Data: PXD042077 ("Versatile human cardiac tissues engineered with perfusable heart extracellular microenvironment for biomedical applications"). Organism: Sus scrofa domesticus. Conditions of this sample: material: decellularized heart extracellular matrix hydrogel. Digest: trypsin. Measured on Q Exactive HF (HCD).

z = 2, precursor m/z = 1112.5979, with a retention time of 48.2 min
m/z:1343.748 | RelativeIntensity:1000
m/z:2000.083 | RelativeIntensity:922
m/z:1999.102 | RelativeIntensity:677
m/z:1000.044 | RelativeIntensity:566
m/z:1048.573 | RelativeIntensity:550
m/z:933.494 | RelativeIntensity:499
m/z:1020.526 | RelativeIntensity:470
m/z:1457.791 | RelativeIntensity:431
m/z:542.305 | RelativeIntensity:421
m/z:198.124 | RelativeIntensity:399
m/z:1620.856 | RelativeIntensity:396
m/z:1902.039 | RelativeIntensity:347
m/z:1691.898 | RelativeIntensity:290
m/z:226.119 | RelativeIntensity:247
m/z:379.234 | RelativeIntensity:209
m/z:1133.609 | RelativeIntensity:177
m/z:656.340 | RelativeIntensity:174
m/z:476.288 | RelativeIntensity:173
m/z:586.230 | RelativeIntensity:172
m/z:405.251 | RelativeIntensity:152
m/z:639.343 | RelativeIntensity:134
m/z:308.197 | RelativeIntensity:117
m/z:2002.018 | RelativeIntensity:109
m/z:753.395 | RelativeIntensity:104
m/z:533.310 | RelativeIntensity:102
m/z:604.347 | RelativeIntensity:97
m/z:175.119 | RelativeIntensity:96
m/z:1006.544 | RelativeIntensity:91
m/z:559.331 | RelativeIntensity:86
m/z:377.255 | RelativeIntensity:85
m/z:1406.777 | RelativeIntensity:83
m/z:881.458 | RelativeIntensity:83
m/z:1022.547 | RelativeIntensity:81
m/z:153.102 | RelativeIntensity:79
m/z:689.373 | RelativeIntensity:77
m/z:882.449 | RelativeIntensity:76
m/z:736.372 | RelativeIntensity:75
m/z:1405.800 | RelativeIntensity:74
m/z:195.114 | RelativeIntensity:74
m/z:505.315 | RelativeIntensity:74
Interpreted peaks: 175.119 y1 +R, 542.305 y5, 689.373 y6 +F, 933.494 y8 +PF, 1020.526 y9 +S, 1133.609 y10 +L, 1343.748 y12 +PL, 1457.791 y13 +N, 1620.856 y14 +Y, 1691.898 y15 +A, 1902.039 y17 +PI, 1000.044 y18²⁺ +P, 1048.573 y19²⁺ +P, 226.119 b2 +[+57.0215]-AP, 533.310 b5 +PPI, 604.347 b6 +A, 881.458 b8 +YN, 198.124 a2, 505.315 a5, 195.114 int(PP), 308.197 int(PPI), 379.234 int(PPIA), 405.251 int(PPPI), 476.288 int(PPPIA), 656.340 int(PPIAYN)
Sequences that fit:
#1 [+57.0215]-APPPIAYNPLLSPFFPQAAR: 70%
Observed mass: 2223.181 Da